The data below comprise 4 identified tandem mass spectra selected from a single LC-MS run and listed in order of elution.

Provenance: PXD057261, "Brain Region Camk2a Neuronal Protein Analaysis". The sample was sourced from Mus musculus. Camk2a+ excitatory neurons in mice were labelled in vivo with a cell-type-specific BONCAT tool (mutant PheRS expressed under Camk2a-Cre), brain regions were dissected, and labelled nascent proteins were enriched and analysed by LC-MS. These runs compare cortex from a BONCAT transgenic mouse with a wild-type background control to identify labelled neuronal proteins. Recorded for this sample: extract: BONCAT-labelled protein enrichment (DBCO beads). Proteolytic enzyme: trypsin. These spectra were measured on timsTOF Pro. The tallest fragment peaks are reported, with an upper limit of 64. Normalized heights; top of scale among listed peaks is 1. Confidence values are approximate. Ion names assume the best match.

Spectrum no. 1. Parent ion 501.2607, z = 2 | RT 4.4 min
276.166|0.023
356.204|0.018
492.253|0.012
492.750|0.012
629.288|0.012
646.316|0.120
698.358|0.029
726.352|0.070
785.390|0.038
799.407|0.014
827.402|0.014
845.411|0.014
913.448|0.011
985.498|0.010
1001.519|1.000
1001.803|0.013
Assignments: 1001.519 (precursor) | 646.316 (y6) | 726.352 (b7) | 785.390 (y7-NH3) | 698.358 (a7) | 276.166 (y2) | 356.204 (b3) | 799.407 (a8) | 827.402 (b8) | 629.288 (y6-NH3) | 492.750 (precursor-NH3 2+) | 492.253 (precursor-H2O 2+) | 913.448 (y8-NH3)
Likeliest peptide: AQRPGSETR, 90%
Mods: none
Organism: Mus musculus

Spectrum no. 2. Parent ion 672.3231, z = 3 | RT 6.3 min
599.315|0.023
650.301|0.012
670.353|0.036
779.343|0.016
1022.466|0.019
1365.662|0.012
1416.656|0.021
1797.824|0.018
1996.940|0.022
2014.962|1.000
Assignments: 2014.962 (precursor) | 670.353 (b6) | 599.315 (b5) | 1416.656 (y13) | 1022.466 (y9) | 1797.824 (b16) | 779.343 (y7) | 1365.662 (b12) | 650.301 (y6)
Likeliest peptide: VVREDAPPEDKESESEAK, 90%
Mods: none
Organism: Mus musculus

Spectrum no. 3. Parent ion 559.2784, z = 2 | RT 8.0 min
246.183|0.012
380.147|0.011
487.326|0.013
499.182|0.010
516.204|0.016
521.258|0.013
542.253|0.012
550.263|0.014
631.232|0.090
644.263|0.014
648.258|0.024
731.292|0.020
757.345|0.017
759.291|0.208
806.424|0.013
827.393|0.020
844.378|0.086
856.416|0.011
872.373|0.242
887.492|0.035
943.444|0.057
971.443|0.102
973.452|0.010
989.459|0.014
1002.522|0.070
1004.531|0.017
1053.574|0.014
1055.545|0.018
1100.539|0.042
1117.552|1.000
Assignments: 1117.552 (precursor) | 872.373 (b7) | 759.291 (b6) | 971.443 (b8) | 631.232 (b5) | 844.378 (a7) | 1002.522 (y8) | 943.444 (a8) | 887.492 (y7) | 731.292 (a6) | 516.204 (b4) | 487.326 (y4) | 246.183 (y2) | 380.147 (b6 2+) | 499.182 (b4-NH3)
Likeliest peptide: DDREDQLVK, 99%
Mods: none
Organism: Mus musculus

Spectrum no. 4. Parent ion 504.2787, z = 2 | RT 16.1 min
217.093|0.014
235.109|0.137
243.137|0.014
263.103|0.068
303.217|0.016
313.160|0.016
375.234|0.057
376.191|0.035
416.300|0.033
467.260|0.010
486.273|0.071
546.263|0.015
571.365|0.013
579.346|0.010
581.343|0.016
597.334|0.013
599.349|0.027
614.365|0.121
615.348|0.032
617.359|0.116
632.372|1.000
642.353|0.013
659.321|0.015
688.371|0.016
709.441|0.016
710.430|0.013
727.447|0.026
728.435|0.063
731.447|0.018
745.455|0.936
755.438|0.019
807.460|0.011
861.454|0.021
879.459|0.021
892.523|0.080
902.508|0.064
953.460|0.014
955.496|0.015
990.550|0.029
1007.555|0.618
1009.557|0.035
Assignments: 632.372 (y5) | 745.455 (y6) | 1007.555 (precursor) | 235.109 (a2) | 614.365 (y5-H2O) | 892.523 (y7) | 263.103 (b2) | 728.435 (y6-NH3) | 376.191 (b3) | 416.300 (y3) | 615.348 (y5-NH3) | 727.447 (y6-H2O) | 861.454 (b7) | 303.217 (y2) | 243.137 (LE internal)
Likeliest peptide: DFLESIRK, 99%
Mods: none